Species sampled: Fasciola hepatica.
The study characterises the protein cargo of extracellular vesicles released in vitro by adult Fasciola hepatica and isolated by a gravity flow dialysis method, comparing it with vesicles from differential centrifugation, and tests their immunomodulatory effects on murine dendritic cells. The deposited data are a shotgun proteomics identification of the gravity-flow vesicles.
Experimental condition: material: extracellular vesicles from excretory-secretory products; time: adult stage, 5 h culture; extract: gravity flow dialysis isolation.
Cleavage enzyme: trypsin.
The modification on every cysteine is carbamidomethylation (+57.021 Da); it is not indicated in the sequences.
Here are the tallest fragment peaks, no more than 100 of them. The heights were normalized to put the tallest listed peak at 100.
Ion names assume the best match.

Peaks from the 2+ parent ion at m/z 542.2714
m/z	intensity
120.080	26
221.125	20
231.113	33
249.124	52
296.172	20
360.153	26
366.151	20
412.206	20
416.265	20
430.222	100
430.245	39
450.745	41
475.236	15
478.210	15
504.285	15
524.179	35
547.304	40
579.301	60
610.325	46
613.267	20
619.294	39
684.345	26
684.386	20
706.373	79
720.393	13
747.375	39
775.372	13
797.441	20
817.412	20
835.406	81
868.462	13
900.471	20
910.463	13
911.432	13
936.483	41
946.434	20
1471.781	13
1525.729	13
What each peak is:
| m/z | ion |
|---|---|
| 430.222 | y4 |
| 706.373 | y6 |
| 835.406 | y7 |
| 936.483 | y8 |
| 249.124 | b2 |
| 817.412 | y7-H2O |
| 231.113 | b2-H2O |
| 360.153 | b3-H2O |
| 221.125 | a2 |
| 120.080 | immonium F |
ID: FTEYLPEGK (confidence 99%)
Monoisotopic mass: 1082.5284 Da
Mass error: -0.2 ppm
Intensity explained: 41%
Bonds covered: 4 of 8
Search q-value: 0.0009
Protein match: Fructose-bisphosphate aldolase (D915_004403, A0A4E0RDG5)
Residues: 8-16
Neutral mass: 1082.528 Da
Order taken from the database: Y4-L5, P6-K9